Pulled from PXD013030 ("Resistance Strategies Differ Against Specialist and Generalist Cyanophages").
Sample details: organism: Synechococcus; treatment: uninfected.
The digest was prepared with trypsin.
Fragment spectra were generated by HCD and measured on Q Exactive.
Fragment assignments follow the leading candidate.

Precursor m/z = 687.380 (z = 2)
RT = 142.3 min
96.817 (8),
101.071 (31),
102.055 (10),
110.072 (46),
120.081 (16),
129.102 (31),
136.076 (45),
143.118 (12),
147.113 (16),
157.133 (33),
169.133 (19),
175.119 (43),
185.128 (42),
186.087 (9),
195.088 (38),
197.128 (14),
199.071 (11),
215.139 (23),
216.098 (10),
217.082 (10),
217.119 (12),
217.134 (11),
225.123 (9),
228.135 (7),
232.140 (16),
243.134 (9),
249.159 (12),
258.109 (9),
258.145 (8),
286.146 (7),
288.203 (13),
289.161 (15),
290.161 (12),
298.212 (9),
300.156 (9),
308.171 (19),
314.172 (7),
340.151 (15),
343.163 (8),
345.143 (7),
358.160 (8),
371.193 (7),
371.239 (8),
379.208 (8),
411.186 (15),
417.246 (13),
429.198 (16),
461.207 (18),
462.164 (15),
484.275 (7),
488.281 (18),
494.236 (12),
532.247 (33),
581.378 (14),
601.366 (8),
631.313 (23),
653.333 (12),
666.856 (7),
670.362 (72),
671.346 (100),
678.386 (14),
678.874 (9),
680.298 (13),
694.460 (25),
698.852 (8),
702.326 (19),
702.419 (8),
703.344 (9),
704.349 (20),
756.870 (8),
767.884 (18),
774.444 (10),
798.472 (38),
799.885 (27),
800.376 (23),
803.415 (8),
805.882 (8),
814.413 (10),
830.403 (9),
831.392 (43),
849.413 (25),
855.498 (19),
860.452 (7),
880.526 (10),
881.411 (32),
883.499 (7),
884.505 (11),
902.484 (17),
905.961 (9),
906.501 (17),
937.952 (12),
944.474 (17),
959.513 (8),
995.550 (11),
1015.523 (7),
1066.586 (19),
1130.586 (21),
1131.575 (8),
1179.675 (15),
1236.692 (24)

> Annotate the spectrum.
mz,ion
175.119,y1 +R
371.239,y3 +PV
581.378,y5 +PL
694.460,y6 +L
880.526,y8 +AD
995.550,y9 +D
1066.586,y10 +A
1179.675,y11 +L
1236.692,y12 +G
195.088,b2 +HG
308.171,b3 +L
379.208,b4 +A
494.236,b5 +D
680.298,b7 +AD
290.161,b3-H2O
110.072,imm. H

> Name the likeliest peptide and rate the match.
HGLADADLPLPVR
Probability: 0.99
Other possibilities: n/a
Apparently also in the isolation window: ELDALEAVAGDGGR (2+), giving y2 232.140, b2 243.134, y3 289.161, b3 358.160, b4 429.198, y5 461.207, y6 532.247, y7 631.313, y9 831.392, y10 944.474